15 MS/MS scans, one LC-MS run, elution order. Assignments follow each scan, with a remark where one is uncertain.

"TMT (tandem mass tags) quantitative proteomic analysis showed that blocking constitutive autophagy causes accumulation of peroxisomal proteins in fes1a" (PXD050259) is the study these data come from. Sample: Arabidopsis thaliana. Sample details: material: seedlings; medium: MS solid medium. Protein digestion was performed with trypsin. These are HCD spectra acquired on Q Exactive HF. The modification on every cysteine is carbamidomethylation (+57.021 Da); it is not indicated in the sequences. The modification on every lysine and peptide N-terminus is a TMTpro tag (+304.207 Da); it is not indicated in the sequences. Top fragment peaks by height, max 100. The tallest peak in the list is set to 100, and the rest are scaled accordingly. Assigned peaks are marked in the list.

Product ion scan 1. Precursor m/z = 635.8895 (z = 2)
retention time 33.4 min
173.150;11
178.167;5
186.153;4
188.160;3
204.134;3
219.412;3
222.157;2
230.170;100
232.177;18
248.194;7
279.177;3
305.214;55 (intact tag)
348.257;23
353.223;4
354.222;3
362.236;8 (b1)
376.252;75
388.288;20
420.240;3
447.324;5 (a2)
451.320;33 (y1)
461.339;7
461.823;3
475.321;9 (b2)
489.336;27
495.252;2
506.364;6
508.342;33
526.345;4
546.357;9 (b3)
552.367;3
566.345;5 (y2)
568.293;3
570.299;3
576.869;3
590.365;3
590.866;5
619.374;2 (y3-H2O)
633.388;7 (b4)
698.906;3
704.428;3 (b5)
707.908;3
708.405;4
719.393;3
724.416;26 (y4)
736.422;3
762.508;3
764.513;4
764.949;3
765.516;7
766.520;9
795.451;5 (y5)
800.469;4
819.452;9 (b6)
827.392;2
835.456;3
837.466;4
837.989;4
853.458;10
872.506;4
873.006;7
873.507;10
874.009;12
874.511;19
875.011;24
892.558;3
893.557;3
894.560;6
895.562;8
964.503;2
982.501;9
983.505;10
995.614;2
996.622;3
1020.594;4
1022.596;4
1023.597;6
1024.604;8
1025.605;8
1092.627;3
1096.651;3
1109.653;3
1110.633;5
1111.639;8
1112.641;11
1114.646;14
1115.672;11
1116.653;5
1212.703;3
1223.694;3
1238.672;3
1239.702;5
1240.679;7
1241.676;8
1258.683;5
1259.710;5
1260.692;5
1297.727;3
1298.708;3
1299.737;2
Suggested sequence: GLASADK as its M+1 isotope
P(correct): 65%
Competing matches: n/a

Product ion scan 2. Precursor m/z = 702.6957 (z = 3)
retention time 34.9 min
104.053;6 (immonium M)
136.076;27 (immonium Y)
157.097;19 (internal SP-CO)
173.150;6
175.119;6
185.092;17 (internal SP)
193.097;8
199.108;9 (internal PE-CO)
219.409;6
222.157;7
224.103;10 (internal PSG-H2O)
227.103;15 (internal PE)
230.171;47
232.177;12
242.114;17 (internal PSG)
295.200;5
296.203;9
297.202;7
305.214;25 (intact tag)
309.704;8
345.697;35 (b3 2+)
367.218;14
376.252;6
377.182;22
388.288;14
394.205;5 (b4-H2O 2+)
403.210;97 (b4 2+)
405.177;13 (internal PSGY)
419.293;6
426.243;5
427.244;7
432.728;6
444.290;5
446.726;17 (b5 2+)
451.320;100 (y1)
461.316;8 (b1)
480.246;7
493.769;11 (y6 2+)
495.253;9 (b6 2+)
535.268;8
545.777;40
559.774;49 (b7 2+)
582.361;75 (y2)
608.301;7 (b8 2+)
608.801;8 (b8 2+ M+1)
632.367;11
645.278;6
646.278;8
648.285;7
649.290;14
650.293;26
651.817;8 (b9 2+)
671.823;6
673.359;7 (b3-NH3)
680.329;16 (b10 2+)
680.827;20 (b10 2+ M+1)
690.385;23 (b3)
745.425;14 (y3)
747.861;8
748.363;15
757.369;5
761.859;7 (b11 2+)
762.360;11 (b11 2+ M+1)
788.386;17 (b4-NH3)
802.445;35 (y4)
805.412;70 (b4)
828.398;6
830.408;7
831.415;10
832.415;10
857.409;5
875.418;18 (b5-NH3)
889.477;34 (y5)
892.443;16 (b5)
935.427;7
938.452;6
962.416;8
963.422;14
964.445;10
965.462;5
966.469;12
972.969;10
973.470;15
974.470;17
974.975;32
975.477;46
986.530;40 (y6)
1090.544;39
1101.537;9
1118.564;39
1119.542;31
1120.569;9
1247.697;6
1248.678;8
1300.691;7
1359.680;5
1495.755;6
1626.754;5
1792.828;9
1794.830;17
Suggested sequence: RNDDSPEPSGYMK as its M+2 isotope
P(correct): 99%
Competing matches: n/a
Monoisotopic mass: 2103.0552 Da

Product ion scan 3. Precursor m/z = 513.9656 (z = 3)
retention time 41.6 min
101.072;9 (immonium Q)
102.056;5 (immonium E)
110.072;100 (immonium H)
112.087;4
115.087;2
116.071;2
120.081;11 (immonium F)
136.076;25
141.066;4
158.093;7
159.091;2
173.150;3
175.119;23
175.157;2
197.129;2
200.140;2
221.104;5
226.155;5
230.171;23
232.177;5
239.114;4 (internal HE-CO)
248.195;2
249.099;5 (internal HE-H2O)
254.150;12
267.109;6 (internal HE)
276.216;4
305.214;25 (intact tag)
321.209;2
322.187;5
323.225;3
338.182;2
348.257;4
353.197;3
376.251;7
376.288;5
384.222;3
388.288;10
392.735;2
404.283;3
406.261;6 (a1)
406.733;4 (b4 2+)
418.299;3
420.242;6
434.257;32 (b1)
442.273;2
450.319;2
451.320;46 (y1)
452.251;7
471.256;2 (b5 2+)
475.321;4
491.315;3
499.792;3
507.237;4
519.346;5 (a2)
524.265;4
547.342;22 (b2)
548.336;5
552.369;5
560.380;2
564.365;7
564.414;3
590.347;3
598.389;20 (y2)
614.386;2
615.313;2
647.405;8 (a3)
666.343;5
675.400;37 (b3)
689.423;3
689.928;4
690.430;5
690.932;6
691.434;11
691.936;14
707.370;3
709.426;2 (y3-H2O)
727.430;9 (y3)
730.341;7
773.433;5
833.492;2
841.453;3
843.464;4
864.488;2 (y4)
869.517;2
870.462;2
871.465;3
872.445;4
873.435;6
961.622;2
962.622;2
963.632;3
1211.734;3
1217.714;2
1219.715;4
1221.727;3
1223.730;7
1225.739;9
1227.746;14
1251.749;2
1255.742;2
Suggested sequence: ELQHEFK as its M+1 isotope
P(correct): 99%
Competing matches: n/a
Monoisotopic mass: 1537.8750 Da

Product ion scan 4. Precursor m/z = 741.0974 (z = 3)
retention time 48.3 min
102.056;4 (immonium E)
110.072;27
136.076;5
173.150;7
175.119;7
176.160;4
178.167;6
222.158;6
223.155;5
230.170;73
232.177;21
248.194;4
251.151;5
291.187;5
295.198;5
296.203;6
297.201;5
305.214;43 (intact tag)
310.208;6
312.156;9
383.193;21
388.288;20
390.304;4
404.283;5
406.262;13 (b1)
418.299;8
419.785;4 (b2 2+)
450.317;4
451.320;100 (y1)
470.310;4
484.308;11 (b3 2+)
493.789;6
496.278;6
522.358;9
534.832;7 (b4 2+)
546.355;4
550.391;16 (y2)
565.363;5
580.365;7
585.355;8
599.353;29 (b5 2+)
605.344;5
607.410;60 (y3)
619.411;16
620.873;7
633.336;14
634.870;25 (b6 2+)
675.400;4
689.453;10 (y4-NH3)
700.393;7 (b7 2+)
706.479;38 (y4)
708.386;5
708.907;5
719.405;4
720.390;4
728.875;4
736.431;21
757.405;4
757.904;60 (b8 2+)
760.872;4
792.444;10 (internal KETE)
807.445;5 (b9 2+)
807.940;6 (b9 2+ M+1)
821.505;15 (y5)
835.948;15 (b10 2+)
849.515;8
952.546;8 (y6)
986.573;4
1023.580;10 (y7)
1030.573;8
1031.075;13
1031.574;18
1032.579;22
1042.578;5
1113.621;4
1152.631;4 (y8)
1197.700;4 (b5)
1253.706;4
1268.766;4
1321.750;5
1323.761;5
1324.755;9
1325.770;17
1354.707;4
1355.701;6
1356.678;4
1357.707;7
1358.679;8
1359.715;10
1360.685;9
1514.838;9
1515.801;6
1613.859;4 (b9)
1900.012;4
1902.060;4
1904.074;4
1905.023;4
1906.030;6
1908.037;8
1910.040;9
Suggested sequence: TKETEAMDVGVK as its M+1 isotope
P(correct): 99%
Competing matches: n/a
Monoisotopic mass: 2219.2653 Da

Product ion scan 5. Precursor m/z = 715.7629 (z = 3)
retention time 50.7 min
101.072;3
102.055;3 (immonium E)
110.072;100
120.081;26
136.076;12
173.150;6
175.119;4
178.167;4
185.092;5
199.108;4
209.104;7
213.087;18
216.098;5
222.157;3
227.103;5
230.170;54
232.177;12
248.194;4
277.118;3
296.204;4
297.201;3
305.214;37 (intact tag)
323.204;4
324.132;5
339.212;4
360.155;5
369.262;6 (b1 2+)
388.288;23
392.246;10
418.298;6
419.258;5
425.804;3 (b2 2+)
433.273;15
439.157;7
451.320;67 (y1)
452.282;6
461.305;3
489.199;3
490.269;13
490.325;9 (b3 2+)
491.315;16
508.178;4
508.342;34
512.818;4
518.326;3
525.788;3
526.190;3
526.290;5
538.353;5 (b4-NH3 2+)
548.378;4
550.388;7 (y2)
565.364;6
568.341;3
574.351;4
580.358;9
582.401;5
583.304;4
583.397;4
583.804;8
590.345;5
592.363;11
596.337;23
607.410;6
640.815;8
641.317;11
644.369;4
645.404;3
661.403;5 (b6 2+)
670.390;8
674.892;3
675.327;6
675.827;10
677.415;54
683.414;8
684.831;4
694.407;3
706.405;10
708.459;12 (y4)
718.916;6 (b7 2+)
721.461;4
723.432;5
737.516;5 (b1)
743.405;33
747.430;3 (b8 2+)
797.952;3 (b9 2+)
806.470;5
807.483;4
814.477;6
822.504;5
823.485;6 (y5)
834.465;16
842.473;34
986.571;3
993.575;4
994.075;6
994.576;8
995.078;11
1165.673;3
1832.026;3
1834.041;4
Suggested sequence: KIELNDDGTVK as its M+1 isotope
P(correct): 90%
Competing matches: n/a
Monoisotopic mass: 2143.2670 Da

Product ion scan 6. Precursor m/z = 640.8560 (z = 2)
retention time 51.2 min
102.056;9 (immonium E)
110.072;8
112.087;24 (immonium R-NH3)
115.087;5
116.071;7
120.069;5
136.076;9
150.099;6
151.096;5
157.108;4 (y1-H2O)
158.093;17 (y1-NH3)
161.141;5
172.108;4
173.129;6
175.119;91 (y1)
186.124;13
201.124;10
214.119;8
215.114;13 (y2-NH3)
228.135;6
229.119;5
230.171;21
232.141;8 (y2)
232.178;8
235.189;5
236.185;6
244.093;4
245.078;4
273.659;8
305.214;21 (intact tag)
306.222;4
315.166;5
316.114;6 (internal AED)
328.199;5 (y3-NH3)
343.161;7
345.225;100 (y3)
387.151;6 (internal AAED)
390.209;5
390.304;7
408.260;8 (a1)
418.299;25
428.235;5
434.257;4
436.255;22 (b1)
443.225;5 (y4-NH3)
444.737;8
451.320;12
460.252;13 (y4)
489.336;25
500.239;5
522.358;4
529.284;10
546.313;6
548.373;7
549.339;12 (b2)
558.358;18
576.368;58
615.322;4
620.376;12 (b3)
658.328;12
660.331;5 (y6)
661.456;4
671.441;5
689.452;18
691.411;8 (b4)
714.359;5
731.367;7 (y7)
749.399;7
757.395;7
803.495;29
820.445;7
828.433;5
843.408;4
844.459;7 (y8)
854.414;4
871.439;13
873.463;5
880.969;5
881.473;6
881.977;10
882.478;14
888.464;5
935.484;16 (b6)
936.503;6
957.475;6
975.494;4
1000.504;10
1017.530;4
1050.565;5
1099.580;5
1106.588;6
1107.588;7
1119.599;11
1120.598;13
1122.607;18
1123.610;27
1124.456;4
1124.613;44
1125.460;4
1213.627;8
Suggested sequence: MIAAEDIGR as its M+1 isotope
P(correct): 99%
Competing matches: n/a
Monoisotopic mass: 1278.6927 Da

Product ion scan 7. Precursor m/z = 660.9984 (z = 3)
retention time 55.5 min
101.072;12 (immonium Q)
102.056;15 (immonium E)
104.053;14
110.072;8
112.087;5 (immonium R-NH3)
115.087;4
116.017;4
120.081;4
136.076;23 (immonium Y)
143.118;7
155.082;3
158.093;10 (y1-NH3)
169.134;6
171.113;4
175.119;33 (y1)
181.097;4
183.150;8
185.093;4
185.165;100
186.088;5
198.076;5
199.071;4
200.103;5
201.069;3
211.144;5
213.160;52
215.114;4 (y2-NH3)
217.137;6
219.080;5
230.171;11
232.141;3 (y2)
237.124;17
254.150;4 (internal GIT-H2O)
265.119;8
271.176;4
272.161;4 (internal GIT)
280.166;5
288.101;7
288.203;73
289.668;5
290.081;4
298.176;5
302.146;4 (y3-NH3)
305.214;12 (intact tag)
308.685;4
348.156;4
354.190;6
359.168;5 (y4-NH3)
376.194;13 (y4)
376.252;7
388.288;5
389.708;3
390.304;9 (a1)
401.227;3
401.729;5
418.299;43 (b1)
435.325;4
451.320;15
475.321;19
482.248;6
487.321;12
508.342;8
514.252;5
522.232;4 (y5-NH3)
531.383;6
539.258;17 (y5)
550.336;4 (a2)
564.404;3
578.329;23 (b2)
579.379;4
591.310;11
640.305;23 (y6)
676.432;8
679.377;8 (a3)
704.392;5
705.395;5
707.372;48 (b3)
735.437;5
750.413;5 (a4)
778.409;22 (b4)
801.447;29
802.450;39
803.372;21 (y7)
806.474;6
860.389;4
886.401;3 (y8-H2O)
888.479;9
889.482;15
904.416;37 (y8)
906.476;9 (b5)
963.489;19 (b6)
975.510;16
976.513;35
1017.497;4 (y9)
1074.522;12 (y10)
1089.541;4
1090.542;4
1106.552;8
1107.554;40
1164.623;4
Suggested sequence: LCEAQGITYTYGSGR as its M+1 isotope
P(correct): 99%
Competing matches: n/a
Monoisotopic mass: 1978.9743 Da

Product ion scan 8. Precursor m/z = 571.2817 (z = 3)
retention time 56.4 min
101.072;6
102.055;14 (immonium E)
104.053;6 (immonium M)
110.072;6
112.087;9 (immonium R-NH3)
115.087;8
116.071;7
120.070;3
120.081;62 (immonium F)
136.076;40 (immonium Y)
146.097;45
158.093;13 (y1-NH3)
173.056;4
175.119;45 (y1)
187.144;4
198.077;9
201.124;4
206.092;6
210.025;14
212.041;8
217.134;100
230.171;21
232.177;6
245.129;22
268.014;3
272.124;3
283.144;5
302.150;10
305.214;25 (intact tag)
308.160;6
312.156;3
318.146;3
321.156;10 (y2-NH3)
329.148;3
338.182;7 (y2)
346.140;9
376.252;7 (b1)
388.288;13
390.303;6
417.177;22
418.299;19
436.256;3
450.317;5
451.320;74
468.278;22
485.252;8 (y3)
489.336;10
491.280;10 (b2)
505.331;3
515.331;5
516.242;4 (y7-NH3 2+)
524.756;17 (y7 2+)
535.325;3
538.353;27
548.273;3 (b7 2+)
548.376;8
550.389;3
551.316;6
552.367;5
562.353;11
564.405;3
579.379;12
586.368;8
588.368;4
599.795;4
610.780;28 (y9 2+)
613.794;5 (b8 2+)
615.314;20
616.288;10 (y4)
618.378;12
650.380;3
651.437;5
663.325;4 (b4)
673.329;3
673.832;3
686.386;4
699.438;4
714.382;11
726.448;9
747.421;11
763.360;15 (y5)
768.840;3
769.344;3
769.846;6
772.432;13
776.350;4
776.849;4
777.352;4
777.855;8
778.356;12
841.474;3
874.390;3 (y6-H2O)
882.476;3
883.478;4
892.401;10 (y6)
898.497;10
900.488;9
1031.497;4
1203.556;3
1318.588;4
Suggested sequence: ADGDREFMFYR as its M+1 isotope
P(correct): 99%
Competing matches: n/a
Monoisotopic mass: 1709.8156 Da

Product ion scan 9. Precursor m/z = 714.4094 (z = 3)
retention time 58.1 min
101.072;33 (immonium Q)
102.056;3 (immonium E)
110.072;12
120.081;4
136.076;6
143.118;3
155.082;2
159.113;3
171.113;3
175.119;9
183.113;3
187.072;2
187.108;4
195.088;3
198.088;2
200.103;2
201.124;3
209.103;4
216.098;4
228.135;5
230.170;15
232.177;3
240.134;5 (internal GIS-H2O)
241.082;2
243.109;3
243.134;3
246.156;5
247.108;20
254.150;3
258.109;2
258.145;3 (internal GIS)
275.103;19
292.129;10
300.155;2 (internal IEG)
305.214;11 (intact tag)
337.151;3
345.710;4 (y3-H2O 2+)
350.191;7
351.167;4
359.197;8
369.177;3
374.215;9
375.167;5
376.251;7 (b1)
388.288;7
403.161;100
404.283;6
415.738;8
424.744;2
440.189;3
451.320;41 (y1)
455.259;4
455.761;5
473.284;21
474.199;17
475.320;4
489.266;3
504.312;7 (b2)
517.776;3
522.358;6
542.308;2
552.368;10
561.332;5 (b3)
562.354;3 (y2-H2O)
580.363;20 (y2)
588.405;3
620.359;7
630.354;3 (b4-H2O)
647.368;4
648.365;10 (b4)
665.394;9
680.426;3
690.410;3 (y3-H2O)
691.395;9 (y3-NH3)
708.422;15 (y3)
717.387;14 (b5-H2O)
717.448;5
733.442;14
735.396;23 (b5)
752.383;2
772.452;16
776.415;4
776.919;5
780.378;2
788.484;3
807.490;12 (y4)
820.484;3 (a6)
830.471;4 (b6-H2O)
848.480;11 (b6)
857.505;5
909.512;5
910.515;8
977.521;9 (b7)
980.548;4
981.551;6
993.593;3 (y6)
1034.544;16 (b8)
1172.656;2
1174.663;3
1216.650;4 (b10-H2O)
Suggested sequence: AQGSSIEGISVVQEK as its M+1 isotope
P(correct): 99%
Competing matches: n/a
Monoisotopic mass: 2139.2032 Da

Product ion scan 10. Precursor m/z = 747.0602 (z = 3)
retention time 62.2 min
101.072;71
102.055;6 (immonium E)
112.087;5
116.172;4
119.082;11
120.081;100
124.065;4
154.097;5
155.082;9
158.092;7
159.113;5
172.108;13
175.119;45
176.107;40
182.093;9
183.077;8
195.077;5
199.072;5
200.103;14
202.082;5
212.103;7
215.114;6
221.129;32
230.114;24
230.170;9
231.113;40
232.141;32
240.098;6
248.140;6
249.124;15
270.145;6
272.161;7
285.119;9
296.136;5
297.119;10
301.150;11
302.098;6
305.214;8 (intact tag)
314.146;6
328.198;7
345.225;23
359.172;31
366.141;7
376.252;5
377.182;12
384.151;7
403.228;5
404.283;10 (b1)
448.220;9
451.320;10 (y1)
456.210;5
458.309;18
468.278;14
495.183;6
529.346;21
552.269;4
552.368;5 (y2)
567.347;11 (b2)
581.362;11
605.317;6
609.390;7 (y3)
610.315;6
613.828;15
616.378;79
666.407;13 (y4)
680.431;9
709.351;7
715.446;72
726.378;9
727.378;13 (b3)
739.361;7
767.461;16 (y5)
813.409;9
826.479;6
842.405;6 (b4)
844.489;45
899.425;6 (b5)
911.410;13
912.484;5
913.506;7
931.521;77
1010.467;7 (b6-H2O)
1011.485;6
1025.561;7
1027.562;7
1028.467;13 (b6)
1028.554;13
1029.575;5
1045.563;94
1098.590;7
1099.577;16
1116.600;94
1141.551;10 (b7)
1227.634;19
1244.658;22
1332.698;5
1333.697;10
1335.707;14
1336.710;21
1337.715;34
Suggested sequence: VYCN(deam)GELVMTTGGTK
P(correct): 90%
Competing matches: n/a
Monoisotopic mass: 2238.1521 Da

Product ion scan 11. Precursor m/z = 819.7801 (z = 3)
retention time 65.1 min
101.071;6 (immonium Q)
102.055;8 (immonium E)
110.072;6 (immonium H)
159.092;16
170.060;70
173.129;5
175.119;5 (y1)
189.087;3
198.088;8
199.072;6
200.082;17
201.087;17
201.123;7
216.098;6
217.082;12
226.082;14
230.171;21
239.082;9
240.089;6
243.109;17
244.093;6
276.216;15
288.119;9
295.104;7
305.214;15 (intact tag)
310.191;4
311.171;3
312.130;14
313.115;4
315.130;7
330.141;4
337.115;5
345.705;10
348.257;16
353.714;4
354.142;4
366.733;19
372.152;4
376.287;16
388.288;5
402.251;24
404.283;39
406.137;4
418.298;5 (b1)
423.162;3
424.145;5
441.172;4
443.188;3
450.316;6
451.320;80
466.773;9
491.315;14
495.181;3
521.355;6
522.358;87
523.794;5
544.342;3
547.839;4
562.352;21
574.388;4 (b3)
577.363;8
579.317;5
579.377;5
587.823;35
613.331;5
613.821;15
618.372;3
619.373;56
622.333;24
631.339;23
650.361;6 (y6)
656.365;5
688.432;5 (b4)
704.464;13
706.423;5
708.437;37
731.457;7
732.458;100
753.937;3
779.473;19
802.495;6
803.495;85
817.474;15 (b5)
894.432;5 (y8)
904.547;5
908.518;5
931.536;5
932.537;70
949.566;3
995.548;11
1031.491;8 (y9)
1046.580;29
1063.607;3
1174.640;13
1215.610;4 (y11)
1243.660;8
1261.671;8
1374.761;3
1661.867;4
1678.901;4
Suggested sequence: IGVNEPSQLAIHEN(deam)AYGLAR
P(correct): 55%
Competing matches: n/a

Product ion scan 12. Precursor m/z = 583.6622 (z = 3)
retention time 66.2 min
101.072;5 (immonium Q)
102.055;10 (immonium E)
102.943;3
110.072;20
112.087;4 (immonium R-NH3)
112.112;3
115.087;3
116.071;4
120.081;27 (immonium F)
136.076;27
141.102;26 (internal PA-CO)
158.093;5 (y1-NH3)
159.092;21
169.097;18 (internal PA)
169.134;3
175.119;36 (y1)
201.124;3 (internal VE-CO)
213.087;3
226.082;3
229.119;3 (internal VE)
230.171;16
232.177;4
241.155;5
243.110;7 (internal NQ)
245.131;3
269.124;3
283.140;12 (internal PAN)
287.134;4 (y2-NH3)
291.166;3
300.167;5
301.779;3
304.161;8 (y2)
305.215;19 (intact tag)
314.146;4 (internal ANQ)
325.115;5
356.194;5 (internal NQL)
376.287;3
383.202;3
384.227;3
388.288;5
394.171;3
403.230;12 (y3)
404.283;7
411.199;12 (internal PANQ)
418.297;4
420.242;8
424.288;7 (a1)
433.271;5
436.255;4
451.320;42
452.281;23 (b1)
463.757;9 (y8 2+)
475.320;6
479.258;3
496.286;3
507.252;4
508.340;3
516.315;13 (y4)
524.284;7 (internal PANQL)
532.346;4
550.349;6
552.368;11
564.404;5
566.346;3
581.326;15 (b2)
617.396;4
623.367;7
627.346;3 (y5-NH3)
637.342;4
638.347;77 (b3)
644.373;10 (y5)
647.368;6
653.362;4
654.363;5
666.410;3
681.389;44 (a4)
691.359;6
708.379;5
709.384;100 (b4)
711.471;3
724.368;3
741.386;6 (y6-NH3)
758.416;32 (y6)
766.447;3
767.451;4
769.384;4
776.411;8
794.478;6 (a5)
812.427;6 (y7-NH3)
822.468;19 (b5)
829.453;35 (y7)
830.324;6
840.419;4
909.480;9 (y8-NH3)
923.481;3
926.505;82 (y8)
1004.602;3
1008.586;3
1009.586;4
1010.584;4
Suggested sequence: FEGALPANQLVER as its M+1 isotope
P(correct): 99%
Competing matches: n/a
Monoisotopic mass: 1746.9589 Da

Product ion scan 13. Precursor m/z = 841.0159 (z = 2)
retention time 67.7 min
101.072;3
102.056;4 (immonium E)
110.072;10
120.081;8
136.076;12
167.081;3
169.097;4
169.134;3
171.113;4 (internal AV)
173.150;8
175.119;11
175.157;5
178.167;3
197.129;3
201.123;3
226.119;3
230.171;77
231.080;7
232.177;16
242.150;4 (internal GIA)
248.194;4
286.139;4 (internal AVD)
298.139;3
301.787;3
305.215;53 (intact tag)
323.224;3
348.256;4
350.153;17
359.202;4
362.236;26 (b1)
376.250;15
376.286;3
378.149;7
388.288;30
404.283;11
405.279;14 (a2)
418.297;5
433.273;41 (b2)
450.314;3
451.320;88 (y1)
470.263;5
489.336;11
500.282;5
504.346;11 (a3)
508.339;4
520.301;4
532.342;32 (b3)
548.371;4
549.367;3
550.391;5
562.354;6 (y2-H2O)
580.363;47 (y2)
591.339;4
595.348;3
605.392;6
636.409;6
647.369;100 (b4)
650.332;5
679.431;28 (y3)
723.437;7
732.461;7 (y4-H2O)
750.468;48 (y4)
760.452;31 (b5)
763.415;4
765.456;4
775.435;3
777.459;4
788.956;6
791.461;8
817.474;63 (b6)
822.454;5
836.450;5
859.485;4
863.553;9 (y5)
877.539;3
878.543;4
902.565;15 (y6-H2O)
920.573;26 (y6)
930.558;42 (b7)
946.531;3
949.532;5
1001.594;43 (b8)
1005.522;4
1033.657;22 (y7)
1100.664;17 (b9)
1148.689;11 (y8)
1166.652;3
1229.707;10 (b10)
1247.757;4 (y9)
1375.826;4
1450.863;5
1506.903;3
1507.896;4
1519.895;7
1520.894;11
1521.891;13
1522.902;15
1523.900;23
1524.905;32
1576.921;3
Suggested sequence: GAVDLGIAVEK as its M+1 isotope
P(correct): 99%
Competing matches: n/a
Monoisotopic mass: 1679.0115 Da

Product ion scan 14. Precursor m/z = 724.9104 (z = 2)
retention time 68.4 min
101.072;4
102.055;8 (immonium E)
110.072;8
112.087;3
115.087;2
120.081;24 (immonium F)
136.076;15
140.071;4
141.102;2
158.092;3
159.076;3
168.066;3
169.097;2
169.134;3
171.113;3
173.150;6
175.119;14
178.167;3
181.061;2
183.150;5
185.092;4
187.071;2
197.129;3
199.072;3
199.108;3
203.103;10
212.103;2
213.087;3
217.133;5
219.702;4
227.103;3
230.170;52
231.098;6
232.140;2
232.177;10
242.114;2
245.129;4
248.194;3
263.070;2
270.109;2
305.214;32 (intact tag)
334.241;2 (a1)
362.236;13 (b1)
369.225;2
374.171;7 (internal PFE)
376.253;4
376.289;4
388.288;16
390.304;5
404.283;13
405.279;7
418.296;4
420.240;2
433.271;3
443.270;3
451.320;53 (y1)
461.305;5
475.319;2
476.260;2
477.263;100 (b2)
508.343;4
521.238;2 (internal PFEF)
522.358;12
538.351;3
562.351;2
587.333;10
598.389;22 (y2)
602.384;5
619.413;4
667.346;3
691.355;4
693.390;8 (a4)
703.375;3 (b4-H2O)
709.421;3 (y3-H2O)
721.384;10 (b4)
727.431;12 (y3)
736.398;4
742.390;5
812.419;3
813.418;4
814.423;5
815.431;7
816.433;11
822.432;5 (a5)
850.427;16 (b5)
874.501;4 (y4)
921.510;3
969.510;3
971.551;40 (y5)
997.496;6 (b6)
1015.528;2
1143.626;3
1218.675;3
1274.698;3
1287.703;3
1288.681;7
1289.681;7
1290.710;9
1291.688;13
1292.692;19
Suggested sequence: GDPFEFK as its M+1 isotope
P(correct): 99%
Competing matches: n/a
Monoisotopic mass: 1446.8004 Da

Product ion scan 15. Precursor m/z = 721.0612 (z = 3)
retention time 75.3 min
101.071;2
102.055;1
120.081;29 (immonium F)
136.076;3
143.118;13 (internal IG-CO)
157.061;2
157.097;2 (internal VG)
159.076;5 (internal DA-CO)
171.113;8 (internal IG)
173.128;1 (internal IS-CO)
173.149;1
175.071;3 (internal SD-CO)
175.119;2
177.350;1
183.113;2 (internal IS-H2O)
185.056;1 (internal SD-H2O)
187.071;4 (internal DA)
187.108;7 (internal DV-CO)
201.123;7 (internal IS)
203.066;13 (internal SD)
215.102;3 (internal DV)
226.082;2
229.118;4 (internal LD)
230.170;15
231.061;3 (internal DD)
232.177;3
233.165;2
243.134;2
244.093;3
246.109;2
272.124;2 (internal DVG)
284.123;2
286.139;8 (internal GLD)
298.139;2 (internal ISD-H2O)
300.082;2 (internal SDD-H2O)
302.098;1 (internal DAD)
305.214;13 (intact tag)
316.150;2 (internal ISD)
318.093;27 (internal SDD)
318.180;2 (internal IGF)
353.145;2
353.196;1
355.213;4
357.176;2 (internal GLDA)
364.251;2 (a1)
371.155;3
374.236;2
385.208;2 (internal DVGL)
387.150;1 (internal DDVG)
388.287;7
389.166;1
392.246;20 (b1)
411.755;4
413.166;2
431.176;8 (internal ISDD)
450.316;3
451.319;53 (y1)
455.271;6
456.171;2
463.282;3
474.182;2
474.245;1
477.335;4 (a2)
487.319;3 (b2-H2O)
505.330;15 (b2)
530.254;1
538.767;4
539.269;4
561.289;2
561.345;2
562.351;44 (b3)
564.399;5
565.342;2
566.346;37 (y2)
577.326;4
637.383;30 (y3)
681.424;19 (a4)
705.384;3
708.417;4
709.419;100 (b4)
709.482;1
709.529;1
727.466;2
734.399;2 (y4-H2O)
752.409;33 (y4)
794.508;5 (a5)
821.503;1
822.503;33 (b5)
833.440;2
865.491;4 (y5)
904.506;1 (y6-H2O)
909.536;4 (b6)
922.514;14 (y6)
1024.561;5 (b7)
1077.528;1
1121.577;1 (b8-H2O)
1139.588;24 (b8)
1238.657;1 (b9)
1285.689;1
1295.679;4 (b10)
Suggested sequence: SIGFISDDVGLDADK as its M+1 isotope
P(correct): 99%
Competing matches: n/a
Monoisotopic mass: 2159.1607 Da